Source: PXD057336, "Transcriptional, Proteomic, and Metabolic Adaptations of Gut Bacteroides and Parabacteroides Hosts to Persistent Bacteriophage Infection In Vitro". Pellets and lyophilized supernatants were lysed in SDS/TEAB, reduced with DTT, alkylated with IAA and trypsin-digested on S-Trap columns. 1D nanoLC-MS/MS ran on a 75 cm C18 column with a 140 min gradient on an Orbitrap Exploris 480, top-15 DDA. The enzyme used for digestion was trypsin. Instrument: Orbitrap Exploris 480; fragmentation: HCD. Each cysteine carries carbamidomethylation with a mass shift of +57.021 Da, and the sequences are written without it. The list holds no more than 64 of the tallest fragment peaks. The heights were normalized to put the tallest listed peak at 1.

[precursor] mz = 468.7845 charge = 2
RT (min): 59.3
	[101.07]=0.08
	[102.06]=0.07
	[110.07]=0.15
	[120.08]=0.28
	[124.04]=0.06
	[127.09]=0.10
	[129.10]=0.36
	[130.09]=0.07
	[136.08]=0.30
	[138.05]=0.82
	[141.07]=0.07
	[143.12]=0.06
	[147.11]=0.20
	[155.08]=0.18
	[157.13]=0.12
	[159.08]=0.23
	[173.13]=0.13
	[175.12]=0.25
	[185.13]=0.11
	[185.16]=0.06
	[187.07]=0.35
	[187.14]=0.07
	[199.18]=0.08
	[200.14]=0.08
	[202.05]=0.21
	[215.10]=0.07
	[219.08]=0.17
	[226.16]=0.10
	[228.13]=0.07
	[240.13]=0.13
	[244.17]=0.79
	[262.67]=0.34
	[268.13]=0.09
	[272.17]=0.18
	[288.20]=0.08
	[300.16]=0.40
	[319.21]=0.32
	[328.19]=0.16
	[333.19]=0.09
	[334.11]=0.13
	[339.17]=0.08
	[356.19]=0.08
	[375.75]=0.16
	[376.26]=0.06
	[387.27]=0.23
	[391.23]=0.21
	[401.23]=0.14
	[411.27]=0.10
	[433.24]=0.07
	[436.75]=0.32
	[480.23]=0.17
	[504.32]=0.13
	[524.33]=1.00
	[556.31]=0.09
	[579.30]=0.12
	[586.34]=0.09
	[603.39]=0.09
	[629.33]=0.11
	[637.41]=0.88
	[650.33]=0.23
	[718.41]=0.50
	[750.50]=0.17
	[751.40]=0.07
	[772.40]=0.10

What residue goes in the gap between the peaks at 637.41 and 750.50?
Delta = 113.09; match: leucine or isoleucine (L/I) (residue mass 113.08).

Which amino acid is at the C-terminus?
Arginine, written R.

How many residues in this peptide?
8 amino acid residues.

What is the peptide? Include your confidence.
- DAIIHVLR (85%)
- DAILHVLR (10%)
I/L variants: identical fragment masses.

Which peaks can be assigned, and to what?
175.12 y1+ | 288.20 y2+ | 387.27 y3+ | 524.33 y4+ | 262.67 y4++ | 637.41 y5+ | 319.21 y5++ | 750.50 y6+ | 375.75 y6++ | 411.27 y7++ | 187.07 b2+ | 300.16 b3+ | 159.08 a2+ | 110.07 imm. H

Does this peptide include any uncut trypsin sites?
Zero missed sites.